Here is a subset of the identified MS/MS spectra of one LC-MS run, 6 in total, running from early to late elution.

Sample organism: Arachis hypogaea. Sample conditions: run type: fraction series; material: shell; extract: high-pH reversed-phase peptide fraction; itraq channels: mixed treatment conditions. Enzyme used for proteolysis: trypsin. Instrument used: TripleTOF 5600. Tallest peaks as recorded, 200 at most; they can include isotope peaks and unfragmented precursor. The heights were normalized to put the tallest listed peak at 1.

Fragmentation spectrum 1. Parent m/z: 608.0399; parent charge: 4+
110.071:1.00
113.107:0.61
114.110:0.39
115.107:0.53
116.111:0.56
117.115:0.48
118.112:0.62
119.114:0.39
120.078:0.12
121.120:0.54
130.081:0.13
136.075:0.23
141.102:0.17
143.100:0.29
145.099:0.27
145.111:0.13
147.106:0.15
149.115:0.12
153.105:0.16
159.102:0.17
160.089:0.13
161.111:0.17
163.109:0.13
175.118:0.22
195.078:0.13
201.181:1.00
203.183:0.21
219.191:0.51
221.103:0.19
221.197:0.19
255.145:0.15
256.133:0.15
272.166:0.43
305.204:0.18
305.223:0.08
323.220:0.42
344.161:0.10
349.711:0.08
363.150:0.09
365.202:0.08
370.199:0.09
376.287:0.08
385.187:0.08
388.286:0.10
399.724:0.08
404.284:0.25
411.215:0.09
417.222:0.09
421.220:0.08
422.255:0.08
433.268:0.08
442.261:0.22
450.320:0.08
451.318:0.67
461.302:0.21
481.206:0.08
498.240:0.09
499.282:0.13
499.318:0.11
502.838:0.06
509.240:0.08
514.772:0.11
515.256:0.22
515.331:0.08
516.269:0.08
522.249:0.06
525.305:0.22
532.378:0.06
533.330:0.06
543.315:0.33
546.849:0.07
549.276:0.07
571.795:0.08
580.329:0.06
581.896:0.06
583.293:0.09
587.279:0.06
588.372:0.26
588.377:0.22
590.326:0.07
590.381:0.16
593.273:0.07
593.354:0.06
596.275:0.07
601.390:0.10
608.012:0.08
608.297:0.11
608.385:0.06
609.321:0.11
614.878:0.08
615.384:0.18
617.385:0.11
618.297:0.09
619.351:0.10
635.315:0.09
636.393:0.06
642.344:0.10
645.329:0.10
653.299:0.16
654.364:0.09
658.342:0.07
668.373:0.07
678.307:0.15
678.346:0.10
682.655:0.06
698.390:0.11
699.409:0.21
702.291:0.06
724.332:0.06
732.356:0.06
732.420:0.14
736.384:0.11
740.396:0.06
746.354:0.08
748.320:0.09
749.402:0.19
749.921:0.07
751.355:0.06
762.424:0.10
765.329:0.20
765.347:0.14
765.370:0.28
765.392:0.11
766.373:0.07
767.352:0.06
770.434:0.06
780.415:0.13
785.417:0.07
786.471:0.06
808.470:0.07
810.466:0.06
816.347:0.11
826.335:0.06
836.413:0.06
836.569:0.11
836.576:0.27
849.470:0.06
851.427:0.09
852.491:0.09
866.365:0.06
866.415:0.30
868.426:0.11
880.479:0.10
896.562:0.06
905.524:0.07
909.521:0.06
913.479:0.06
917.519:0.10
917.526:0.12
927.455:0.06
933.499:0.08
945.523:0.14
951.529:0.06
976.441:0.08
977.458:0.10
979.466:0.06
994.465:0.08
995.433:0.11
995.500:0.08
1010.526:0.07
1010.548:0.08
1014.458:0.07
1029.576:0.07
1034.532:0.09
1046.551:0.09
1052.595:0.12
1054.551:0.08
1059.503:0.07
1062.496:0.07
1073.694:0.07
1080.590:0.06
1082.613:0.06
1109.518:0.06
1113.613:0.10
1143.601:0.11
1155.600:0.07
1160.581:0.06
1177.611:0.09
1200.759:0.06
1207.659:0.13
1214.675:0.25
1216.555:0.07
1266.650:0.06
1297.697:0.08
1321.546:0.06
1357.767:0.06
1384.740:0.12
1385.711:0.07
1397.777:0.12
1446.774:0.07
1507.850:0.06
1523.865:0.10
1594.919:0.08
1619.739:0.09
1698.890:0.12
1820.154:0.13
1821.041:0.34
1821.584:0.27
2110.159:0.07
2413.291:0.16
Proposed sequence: (+304.21)-HTPGTFTNQM(+15.99)QTSYNEPR
Match confidence: high, 99%
Competing matches: -
Modified residues: an iTRAQ 8-plex tag on the N-terminus and oxidation on M10 | Molecular formula: C96[13C]7H157N30[15N]O35S | Monoisotopic mass: 2428.1384 Da | Intensity explained: 31% | Measured neutral mass: 2428.130 Da
Annotation:
175.12 → y1
515.26 → y4
678.31 → y5
765.35 → y6
866.42 → y7
994.47 → y8
816.35 → y13 2+
442.26 → b1
543.32 → b2
272.17 → b2 2+
399.72 → b5 2+
945.52 → b6
1046.55 → b7
1160.58 → b8
255.15 → y2-NH3
498.24 → y4-NH3
748.32 → y6-NH3
976.44 → y8-H2O
525.31 → b2-H2O
780.42 → b5-H2O
514.77 → b7-H2O 2+
571.80 → b8-H2O 2+
110.07 → imm. H
136.08 → imm. Y
113.11 → reporter
114.11 → reporter
115.11 → reporter
116.11 → reporter
117.12 → reporter
118.11 → reporter
119.11 → reporter
121.12 → reporter

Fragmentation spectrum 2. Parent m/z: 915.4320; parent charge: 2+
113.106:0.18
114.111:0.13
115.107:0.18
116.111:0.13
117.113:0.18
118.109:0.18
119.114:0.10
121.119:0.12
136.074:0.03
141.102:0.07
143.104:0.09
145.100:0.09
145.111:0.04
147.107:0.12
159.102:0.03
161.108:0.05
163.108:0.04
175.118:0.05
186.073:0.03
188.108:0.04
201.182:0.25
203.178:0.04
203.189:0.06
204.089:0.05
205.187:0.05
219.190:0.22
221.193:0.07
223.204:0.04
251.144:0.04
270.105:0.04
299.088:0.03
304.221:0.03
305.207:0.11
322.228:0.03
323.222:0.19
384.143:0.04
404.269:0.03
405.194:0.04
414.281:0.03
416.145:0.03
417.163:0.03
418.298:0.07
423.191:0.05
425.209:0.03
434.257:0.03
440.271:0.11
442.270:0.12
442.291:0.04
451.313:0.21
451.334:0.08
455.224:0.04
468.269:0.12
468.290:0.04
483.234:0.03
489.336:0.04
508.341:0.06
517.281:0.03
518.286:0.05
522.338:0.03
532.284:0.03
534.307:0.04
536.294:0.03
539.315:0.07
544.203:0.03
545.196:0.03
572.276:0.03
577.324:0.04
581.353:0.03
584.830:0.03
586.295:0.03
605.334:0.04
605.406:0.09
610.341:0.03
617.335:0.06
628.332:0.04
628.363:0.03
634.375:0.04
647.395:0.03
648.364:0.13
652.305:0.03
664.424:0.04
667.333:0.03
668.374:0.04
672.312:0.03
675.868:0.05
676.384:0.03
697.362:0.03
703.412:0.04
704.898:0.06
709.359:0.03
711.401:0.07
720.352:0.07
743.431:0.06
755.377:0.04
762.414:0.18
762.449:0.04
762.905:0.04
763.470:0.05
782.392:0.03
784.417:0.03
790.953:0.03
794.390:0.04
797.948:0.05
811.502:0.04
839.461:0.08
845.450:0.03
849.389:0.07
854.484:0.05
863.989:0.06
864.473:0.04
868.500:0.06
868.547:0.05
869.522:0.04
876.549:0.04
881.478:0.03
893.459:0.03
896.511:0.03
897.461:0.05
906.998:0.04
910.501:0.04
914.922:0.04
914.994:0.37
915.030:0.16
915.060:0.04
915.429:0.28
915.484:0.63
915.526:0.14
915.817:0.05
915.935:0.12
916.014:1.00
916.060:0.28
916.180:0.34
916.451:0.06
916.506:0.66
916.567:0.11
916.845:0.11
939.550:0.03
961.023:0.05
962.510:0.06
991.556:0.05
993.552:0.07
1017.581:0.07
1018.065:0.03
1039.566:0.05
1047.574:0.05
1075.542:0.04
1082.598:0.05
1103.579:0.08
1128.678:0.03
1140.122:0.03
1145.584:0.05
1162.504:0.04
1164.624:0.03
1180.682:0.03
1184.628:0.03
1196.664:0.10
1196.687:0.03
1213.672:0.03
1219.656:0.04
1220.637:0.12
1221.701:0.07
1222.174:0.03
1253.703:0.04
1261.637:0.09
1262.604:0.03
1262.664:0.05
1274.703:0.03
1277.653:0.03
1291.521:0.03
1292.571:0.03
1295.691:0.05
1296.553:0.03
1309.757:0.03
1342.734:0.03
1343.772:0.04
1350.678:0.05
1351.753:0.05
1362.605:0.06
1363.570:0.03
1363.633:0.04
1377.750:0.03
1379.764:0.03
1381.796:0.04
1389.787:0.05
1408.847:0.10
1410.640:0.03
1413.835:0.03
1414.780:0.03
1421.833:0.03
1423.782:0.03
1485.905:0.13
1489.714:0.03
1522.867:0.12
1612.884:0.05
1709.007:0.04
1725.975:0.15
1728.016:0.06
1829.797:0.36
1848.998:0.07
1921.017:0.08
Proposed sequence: (+304.21)-YAESC(+57.02)MYSPVYR
Match confidence: fairly high, 90%
Competing matches: -
Modified residues: an iTRAQ 8-plex tag on the N-terminus and carbamidomethylation on C5 | Molecular formula: C74[13C]7H120N19[15N]O24S2 | Monoisotopic mass: 1828.8431 Da | Intensity explained: 13% | Protein match: Malic enzyme (Ahy_A03g014492, A0A445DXU4) | Protein's organism: Arachis hypogaea | Measured neutral mass: 1828.849 Da
Annotation:
175.12 → y1
534.31 → y4
1162.50 → y9
1291.52 → y10
1362.61 → y11
468.27 → b1
539.32 → b2
755.38 → b4
1296.55 → b8
517.28 → y4-NH3
915.43 → p 2+
136.07 → imm. Y
113.11 → reporter
114.11 → reporter
115.11 → reporter
116.11 → reporter
117.11 → reporter
118.11 → reporter
119.11 → reporter
121.12 → reporter

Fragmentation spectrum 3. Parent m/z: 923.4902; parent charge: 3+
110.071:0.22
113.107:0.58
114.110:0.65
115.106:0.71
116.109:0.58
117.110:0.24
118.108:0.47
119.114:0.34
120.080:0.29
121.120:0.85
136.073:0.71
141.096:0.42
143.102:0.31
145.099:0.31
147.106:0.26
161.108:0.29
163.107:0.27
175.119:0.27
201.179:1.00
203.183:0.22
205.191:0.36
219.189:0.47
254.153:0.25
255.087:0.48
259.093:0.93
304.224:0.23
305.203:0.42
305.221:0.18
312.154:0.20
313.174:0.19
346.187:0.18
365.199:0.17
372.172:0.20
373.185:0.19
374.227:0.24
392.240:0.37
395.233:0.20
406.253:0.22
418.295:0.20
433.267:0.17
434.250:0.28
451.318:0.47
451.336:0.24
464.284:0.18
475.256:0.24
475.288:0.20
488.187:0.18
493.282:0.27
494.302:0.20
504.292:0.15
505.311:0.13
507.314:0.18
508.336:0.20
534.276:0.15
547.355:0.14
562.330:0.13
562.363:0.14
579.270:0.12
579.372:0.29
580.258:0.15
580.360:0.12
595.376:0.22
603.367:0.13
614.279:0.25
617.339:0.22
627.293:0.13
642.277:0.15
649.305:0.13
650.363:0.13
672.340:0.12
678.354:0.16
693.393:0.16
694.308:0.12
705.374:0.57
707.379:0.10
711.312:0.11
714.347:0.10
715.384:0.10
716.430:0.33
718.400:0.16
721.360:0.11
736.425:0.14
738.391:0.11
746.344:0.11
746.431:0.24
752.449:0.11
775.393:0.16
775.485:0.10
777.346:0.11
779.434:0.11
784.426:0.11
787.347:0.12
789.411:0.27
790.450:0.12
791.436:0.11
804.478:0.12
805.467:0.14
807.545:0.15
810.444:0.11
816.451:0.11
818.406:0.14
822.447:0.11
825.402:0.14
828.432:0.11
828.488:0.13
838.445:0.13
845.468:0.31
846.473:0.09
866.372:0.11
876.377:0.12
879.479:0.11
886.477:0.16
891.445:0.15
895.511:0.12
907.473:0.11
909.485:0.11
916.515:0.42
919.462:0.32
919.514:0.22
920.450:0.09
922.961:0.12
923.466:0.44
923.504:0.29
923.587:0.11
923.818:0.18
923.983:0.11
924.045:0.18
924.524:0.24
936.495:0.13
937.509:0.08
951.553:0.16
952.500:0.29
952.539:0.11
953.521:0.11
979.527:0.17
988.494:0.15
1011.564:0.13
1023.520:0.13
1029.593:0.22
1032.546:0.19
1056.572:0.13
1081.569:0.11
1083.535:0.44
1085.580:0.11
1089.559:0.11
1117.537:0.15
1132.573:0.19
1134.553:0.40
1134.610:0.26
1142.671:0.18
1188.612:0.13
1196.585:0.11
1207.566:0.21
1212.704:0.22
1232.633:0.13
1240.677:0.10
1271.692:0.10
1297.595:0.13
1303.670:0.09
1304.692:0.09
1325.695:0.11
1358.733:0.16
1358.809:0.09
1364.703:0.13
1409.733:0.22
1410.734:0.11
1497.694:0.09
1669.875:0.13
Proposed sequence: (+304.21)-STPDVDSQYLSELLAEHQK(+304.21)
Match confidence: high, 99%
Competing matches: -
Modified residues: an iTRAQ 8-plex tag on the N-terminus and an iTRAQ 8-plex tag on K19 | Molecular formula: C107[13C]14H194N30[15N]2O41 | Monoisotopic mass: 2767.4490 Da | Intensity explained: 31% | Protein match: K Homology domain-containing protein (Ahy_A04g018661, A0A445DE95) | Protein's organism: Arachis hypogaea | Measured neutral mass: 2767.449 Da
Annotation:
451.32 → y1
579.37 → y2
716.43 → y3
845.47 → y4
916.52 → y5
1029.59 → y6
1142.67 → y7
1358.73 → y9
736.43 → y10 2+
1032.55 → y15 2+
392.24 → b1
493.28 → b2
705.37 → b4
919.46 → b6
1134.55 → b8
1297.60 → b9
828.43 → y4-NH3
1011.56 → y6-H2O
1023.52 → y15-H2O 2+
475.29 → b2-H2O
988.49 → b7-H2O
1117.54 → b8-NH3
312.15 → int. PDV
110.07 → imm. H
136.07 → imm. Y
113.11 → reporter
114.11 → reporter
115.11 → reporter
116.11 → reporter
117.11 → reporter
118.11 → reporter
119.11 → reporter
121.12 → reporter
846.47 → y4 iso1

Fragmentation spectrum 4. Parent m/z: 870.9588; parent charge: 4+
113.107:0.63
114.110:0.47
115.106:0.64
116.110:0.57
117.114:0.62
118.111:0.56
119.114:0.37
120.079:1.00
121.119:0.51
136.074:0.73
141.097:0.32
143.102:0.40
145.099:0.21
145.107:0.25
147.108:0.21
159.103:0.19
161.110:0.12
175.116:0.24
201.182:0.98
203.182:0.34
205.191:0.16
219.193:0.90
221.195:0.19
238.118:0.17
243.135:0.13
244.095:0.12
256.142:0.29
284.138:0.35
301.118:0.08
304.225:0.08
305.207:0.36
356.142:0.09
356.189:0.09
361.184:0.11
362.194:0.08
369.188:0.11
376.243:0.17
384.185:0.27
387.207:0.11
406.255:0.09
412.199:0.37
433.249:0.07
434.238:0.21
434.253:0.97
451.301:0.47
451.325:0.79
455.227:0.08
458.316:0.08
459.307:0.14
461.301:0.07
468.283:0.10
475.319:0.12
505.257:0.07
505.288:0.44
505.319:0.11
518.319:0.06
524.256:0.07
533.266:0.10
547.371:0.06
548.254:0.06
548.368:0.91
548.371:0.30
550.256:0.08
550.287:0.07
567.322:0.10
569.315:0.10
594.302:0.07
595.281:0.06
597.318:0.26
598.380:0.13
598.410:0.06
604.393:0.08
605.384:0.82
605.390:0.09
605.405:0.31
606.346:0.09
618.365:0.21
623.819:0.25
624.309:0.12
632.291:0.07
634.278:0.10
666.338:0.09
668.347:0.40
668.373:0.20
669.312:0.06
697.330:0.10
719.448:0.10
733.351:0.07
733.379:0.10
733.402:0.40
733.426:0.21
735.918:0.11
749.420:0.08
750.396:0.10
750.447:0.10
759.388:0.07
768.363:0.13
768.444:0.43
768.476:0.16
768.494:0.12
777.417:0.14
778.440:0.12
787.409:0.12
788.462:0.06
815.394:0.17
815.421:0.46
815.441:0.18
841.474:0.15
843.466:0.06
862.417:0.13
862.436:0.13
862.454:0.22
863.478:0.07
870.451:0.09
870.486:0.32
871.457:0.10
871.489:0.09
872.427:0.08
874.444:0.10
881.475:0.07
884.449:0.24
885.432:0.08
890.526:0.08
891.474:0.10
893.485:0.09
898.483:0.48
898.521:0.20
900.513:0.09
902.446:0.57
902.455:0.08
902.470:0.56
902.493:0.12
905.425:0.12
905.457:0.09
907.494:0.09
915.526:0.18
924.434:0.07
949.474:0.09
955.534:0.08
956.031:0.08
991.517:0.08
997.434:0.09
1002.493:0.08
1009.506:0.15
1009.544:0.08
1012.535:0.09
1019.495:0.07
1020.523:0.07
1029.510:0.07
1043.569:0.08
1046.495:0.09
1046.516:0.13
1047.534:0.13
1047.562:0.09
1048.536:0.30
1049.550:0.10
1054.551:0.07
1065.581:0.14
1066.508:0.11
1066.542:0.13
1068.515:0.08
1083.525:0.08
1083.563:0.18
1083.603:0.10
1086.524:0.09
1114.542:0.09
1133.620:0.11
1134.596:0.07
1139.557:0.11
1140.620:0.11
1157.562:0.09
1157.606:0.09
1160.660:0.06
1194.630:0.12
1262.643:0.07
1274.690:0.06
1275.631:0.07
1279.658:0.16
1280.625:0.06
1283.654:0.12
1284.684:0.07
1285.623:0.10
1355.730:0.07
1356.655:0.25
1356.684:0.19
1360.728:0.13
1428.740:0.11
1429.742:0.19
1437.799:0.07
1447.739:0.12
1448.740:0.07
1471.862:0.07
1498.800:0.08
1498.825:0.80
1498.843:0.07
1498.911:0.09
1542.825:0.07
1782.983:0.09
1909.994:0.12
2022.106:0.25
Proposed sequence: (+304.21)-EALDEFGK(+304.21)PWQLNEGDGAFYGPK(+304.21)
Match confidence: high, 99%
Competing matches: -
Modified residues: an iTRAQ 8-plex tag on the N-terminus, an iTRAQ 8-plex tag on K8 and an iTRAQ 8-plex tag on K23 | Molecular formula: C139[13C]21H238N37[15N]3O46 | Monoisotopic mass: 3479.8129 Da | Intensity explained: 35% | Measured neutral mass: 3479.806 Da
Annotation:
451.33 → y1
548.37 → y2
605.38 → y3
768.44 → y4
915.53 → y5
1043.57 → y7
434.25 → b1
505.29 → b2
618.37 → b3
733.40 → b4
862.45 → b5
1009.51 → b6
1066.54 → b7
1498.83 → b8
891.47 → b10 2+
1909.99 → b11
1133.62 → b14 2+
1283.65 → b18 2+
898.48 → y5-NH3
1140.62 → y8-H2O
991.52 → b6-H2O
1048.54 → b7-H2O
1429.74 → b20-H2O 2+
406.26 → a1
356.19 → int. QLN
412.20 → int. PWQ
768.36 → int. PWQLNE
136.07 → imm. Y
113.11 → reporter
114.11 → reporter
115.11 → reporter
116.11 → reporter
117.11 → reporter
118.11 → reporter
119.11 → reporter
121.12 → reporter
Likely co-fragmented peptide: (+304.21)-EYAFSPSAQAIELGGGEFK(+304.21) (3+, m/z 870.46): b2 597.32, y2 598.38, b3 668.35, b4 815.42, b5 902.46, b9 1285.62

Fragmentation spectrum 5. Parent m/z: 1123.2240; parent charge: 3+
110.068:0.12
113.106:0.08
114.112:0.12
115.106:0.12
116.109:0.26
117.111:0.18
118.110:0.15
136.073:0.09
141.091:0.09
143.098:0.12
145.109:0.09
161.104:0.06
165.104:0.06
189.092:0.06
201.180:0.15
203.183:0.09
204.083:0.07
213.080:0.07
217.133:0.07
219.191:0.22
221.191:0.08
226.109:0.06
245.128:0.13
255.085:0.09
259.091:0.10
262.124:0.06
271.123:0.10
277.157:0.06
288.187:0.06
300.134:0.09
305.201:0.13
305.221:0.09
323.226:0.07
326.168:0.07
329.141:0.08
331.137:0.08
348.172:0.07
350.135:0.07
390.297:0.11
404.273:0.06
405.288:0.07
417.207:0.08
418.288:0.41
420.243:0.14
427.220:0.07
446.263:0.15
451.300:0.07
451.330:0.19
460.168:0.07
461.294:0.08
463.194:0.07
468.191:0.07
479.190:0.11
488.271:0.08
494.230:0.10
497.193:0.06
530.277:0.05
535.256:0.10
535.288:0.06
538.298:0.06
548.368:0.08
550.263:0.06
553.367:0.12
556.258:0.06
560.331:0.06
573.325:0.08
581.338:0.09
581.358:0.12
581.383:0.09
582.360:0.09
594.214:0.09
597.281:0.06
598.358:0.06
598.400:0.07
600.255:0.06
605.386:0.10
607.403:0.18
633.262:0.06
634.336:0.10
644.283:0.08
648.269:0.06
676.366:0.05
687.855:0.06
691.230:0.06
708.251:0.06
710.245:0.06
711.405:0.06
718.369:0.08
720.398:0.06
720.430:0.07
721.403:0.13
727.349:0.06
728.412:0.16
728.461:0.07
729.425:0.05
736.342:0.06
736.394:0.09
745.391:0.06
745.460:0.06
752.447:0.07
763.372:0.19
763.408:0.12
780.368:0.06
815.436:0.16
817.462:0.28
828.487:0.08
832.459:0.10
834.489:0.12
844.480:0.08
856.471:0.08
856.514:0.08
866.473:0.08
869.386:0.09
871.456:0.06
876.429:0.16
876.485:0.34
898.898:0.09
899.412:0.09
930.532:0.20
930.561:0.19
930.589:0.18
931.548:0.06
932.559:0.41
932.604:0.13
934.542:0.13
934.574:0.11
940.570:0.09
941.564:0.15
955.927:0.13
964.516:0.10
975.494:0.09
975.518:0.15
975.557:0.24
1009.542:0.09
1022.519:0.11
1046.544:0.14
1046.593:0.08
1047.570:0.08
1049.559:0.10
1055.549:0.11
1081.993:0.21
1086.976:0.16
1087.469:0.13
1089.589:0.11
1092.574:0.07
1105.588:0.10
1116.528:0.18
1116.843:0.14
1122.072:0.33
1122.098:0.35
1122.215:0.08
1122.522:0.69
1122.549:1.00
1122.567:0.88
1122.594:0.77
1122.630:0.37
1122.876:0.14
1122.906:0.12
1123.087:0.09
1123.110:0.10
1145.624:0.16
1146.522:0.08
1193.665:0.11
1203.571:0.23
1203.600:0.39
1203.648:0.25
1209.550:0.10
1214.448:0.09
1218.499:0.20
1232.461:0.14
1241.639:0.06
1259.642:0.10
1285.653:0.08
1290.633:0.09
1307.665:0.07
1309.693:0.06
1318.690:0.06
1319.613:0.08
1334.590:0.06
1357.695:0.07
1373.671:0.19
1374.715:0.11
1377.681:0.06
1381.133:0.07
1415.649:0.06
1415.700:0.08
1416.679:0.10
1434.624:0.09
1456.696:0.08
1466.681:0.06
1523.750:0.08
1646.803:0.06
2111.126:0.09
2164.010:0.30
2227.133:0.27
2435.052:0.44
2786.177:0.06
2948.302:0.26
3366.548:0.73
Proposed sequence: (+304.21)-DDVELVAVNDPFITTDYM(+15.99)TYM(+15.99)FK(+304.21)
Match confidence: fairly high, 90%
Competing matches: -
Modified residues: an iTRAQ 8-plex tag on the N-terminus, oxidation on M18, oxidation on M21 and an iTRAQ 8-plex tag on K23 | Molecular formula: C138[13C]14H231N31[15N]2O48S2 | Monoisotopic mass: 3366.6501 Da | Intensity explained: 10% | Measured neutral mass: 3366.650 Da
Annotation:
1009.54 → y5
1319.61 → y7
420.24 → b1
535.26 → b2
634.34 → b3
763.37 → b4
975.52 → b6
1046.54 → b7
1145.62 → b8
1374.72 → b10
581.36 → y2-NH3
844.48 → y4-CH4SO
1092.57 → y6-CH4SO
1357.70 → b10-NH3
136.07 → imm. Y
113.11 → reporter
114.11 → reporter
115.11 → reporter
116.11 → reporter
117.11 → reporter
118.11 → reporter
582.36 → y2-NH3 iso1

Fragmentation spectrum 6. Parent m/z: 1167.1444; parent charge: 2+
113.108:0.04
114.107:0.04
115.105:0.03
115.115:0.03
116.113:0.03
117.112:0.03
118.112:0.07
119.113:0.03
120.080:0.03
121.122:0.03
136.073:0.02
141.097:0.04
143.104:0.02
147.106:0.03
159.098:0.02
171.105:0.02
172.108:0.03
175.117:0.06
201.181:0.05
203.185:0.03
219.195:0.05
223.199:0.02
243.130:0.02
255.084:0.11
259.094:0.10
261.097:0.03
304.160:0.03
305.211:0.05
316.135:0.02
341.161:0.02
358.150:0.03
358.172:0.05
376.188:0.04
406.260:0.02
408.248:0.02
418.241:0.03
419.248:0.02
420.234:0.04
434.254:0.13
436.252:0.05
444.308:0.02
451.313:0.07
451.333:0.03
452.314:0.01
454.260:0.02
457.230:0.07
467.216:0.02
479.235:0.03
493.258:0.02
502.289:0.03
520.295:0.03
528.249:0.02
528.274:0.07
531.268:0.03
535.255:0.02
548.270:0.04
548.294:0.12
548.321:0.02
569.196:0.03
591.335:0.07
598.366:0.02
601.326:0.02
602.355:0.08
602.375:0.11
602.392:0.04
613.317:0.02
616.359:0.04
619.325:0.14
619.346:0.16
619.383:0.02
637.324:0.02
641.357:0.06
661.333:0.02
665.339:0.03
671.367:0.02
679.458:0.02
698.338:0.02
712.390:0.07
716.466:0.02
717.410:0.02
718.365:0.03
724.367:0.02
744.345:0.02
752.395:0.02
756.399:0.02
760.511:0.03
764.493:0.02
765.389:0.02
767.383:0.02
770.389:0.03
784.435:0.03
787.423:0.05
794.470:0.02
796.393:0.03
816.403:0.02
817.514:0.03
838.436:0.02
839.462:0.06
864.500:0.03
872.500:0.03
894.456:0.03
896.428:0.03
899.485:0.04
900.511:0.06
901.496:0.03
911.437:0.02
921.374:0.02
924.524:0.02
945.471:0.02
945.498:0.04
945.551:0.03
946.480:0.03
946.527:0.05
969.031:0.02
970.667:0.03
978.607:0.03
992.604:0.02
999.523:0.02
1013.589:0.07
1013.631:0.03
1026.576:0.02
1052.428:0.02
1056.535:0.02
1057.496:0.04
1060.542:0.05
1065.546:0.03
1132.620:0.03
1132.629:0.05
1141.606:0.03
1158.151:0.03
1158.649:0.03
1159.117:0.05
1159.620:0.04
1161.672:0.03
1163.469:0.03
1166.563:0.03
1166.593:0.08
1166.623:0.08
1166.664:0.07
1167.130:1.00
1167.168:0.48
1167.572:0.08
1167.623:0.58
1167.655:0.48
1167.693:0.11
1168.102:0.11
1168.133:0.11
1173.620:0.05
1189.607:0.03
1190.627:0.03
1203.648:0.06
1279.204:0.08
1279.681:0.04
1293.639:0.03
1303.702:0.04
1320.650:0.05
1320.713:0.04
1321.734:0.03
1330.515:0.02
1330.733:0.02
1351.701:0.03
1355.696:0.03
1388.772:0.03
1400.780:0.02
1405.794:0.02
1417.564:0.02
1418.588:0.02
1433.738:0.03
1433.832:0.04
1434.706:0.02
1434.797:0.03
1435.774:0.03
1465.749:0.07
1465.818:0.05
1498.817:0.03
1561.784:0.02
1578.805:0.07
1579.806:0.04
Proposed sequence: (+304.21)-ENAPAIIFIDEVDAIATAR
Match confidence: fairly high, 90%
Competing matches: -
Modified residues: an iTRAQ 8-plex tag on the N-terminus | Molecular formula: C97[13C]7H169N26[15N]O33 | Monoisotopic mass: 2332.2581 Da | Intensity explained: 36% | Protein match: 26S proteasome regulatory subunit 6B homolog (Ahy_A01g003134, A0A445ESM3) | Protein's organism: Arachis hypogaea | Measured neutral mass: 2332.274 Da
Annotation:
175.12 → y1
418.24 → y4
602.36 → y6
945.50 → y9
1060.54 → y10
1173.62 → y11
1320.65 → y12
1433.74 → y13
434.25 → b1
548.29 → b2
619.33 → b3
787.42 → b5
900.51 → b6
1013.59 → b7
1388.77 → b10
531.27 → b2-NH3
601.33 → b3-H2O
770.39 → b5-NH3
406.26 → a1
520.30 → a2
591.34 → a3
1158.15 → p-H2O 2+
1167.13 → p 2+
376.19 → int. FID
457.23 → int. IDEV
305.21 → tag ion
113.11 → reporter
114.11 → reporter
115.11 → reporter
115.12 → reporter
116.11 → reporter
117.11 → reporter
118.11 → reporter
119.11 → reporter
121.12 → reporter
419.25 → y4 iso1
1158.65 → p-H2O 2+ iso1
1167.62 → p 2+ iso1